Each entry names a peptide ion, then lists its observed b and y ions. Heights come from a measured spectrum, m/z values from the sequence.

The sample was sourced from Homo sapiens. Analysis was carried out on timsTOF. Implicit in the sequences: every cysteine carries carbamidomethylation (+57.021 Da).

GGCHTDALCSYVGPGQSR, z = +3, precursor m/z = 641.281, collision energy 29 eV
* 262.151	21.86 "y2"
* 272.646	35.25 "y5^2"
* 301.156	56.01 "y6^2"
* 390.210	22.13 "y3"
* 406.671	26.78 "b8^2"
* 432.222	27.88 "y8^2"
* 447.231	16.39 "y4"
* 486.687	19.95 "b9^2"
* 513.187	21.03 "b5"
* 530.203	32.52 "b10^2"
* 544.284	74.61 "y5"
* 601.305	100.00 "y6"
* 611.734	18.31 "b11^2"
* 628.214	9.01 "b6"
* 661.269	26.22 "b12^2"
* 689.779	10.38 "b13^2"
* 699.252	24.32 "b7"
* 700.374	27.32 "y7"
* 812.336	19.40 "b8"
* 863.437	19.95 "y8"
* 950.469	12.02 "y9"
* 972.366	17.76 "b9"
* 1059.398	30.88 "b10"
* 1222.462	17.48 "b11"
* 1378.551	11.20 "b13"

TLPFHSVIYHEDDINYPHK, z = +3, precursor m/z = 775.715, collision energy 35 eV
* 312.192	47.29 "b3"
* 381.224	28.08 "y3"
* 544.288	24.63 "y4"
* 565.759	48.78 "y9^2"
* 596.319	68.46 "b5"
* 598.317	64.55 "b10^2"
* 634.289	30.54 "y10^2"
* 658.331	44.34 "y5"
* 720.351	35.96 "b12^2"
* 771.415	34.99 "y6"
* 777.865	21.18 "b13^2"
* 782.420	26.10 "b7"
* 821.897	38.92 "y13^2"
* 865.413	50.24 "y14^2"
* 886.442	27.59 "y7"
* 891.428	22.17 "b15^2"
* 895.504	26.61 "b8"
* 933.942	72.41 "y15^2"
* 972.960	67.48 "b16^2"
* 1001.469	37.43 "y8"
* 1007.476	39.40 "y16^2"
* 1056.003	100.00 "y17^2"
* 1058.567	24.13 "b9"
* 1090.016	63.53 "b18^2"
* 1130.511	30.54 "y9"
* 1430.634	37.94 "y11"
* 1543.718	30.54 "y12"
* 1642.786	13.79 "y13"

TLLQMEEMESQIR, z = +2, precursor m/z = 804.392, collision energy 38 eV
* 215.139	32.30 "b2"
* 288.203	56.79 "y2"
* 328.223	50.00 "b3"
* 416.262	26.05 "y3"
* 456.282	57.81 "b4"
* 503.294	29.69 "y4"
* 587.322	100.00 "b5"
* 632.336	52.10 "y5"
* 716.365	48.95 "b6"
* 763.377	43.24 "y6"
* 845.407	25.00 "b7"
* 892.419	41.14 "y7"
* 1021.462	34.89 "y8"
* 1152.502	60.40 "y9"
* 1280.561	31.25 "y10"
* 1393.645	19.27 "y11"

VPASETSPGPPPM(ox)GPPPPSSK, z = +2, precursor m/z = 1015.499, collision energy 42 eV
* 355.198	100.00 "b4"
* 585.288	75.34 "b6"
* 612.335	94.82 "y6"
* 672.320	92.19 "b7"
* 826.394	57.13 "b9"
* 923.447	62.35 "b10"
* 1204.603	75.34 "y12"
* 1261.625	50.63 "y13"
* 1358.677	55.86 "y14"

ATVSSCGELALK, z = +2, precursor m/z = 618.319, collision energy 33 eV
* 260.197	62.84 "y2"
* 331.234	100.00 "y3"
* 444.318	98.58 "y4"
* 606.255	35.23 "b6"
* 630.382	35.23 "y6"
* 790.413	13.33 "y7"
* 877.445	54.30 "y8"
* 964.477	53.81 "y9"
* 976.440	28.56 "b10"
* 1063.545	39.53 "y10"

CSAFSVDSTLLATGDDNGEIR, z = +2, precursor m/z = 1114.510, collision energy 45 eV
* 466.175	37.89 "b4"
* 474.267	100.00 "y4"
* 553.208	46.22 "b5"
* 875.385	59.86 "y8"
* 976.433	46.97 "y9"
* 1047.470	31.05 "y10"
* 1160.554	44.70 "y11"
* 1181.551	65.14 "b11"
* 1353.635	31.05 "b13"
* 1525.684	49.24 "b15"
* 1576.745	53.03 "y15"

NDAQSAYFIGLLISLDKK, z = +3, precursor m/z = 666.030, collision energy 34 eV
* 230.077	75.44 "b2"
* 275.208	42.50 "y2"
* 301.114	53.91 "b3"
* 390.235	46.12 "y3"
* 465.305	39.53 "y8^2"
* 493.816	59.86 "y9^2"
* 503.319	39.53 "y4"
* 550.358	89.21 "y10^2"
* 587.242	41.92 "b6"
* 590.351	60.50 "y5"
* 623.892	35.94 "y11^2"
* 703.435	41.31 "y6"
* 705.424	36.52 "y12^2"
* 740.942	68.85 "y13^2"
* 750.305	25.15 "b7"
* 784.458	100.00 "y14^2"
* 816.519	74.85 "y7"
* 848.488	55.71 "y15^2"
* 884.006	43.12 "y16^2"
* 897.374	26.34 "b8"
* 929.603	44.92 "y8"
* 941.520	48.51 "y17^2"
* 986.624	21.56 "y9"
* 1099.708	16.16 "y10"
* 1246.777	55.08 "y11"
* 1409.840	57.47 "y12"